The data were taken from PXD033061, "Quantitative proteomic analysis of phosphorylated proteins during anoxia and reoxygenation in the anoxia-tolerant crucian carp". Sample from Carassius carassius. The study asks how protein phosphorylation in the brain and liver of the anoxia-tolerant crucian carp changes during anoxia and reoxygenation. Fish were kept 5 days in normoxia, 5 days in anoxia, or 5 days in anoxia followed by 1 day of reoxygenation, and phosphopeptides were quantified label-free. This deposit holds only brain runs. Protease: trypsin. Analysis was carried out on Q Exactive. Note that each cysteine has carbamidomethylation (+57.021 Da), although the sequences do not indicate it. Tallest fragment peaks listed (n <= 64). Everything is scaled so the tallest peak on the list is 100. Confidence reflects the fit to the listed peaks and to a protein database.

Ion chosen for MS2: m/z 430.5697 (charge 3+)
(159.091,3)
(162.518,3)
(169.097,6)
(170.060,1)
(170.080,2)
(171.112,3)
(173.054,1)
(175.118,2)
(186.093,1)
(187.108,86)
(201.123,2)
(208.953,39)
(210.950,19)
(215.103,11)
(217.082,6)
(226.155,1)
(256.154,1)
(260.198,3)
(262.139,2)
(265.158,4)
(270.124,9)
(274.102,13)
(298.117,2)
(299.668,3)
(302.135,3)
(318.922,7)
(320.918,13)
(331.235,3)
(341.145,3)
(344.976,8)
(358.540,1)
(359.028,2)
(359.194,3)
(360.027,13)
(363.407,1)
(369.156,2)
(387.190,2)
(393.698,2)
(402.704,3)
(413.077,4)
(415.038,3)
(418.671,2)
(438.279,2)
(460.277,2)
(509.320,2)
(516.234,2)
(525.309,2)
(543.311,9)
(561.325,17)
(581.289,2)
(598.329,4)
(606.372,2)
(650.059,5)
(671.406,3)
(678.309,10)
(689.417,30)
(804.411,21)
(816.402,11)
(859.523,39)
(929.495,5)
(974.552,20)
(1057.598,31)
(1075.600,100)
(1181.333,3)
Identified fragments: 260.198 y2, 331.235 y3, 460.277 y4, 561.325 y5, 689.417 y6, 859.523 y8, 974.552 y9, 1075.600 y10, 215.103 b2, 543.311 y5-H2O, 671.406 y6-H2O, 1057.598 y10-H2O, 187.108 a2, 171.112 int(GI), 173.054 int(DG), 201.123 int(VT), 217.082 int(TD), 274.102 int(TDG), 302.135 int(TEA), 359.194 int(KTE), 387.190 int(TDGI)
Shortlist:
1) DVTDGIKTEALK, 0.99
Modified residues: none | Molecular formula: C55H96N14O21 | Calculated monoisotopic mass: 1288.6874 Da | Mass error: -0.1 ppm | Cleavages seen: 8 of 11 | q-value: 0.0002